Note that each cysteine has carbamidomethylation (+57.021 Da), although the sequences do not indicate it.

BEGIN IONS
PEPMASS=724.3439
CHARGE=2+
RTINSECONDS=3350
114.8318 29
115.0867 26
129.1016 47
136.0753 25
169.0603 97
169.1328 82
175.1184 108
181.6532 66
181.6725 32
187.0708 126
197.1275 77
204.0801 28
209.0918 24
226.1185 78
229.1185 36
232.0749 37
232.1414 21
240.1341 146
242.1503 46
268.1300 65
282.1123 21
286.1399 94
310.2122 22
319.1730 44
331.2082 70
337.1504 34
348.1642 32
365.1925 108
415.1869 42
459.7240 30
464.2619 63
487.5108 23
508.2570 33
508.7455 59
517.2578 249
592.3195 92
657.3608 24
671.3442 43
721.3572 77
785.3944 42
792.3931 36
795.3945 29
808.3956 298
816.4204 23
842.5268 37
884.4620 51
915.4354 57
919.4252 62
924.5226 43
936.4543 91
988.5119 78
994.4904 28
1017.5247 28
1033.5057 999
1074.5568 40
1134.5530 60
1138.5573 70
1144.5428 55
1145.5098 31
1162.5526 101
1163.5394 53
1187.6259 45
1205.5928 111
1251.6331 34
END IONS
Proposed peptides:
1) EGVEPQSEQVW[Trp->Kynurenin]R (90%)
Modified residues: oxidation to kynurenine on W11; Elemental formula: C61H94N18O23; Calculated monoisotopic mass: 1446.6739 Da; Precursor mass error: -0.5 ppm; Intensity explained: 62%; Bond coverage: 10 of 11; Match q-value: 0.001; Taxon: Mycobacterium tuberculosis; Observed mass: 1446.673 Da; Order not shown by the fragments: E1-G2
Ions assigned:
169.0603: b2-H2O
175.1184: y1
187.0708: b2
226.1185: int. PQ
229.1185: int. VE
268.1300: b3-H2O
286.1399: b3
348.1642: y2-NH3
365.1925: y2
415.1869: b4
459.7240: y7-H2O++
464.2619: y3
508.2570: y8-H2O++
508.7455: y8-NH3++
517.2578: y8++
592.3195: y4
721.3572: y5
808.3956: y6
919.4252: y7-NH3
936.4543: y7
1033.5057: y8
1144.5428: y9-H2O
1145.5098: y9-NH3
1162.5526: y9

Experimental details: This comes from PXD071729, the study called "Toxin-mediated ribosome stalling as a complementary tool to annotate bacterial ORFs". The analysed material came from Mycobacterium tuberculosis H37Rv. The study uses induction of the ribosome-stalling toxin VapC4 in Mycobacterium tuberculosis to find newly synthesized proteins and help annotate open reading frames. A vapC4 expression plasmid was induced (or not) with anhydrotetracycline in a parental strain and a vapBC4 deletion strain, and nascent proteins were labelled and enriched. Proteins were cut into peptides with trypsin. Acquisition was done on Orbitrap Eclipse.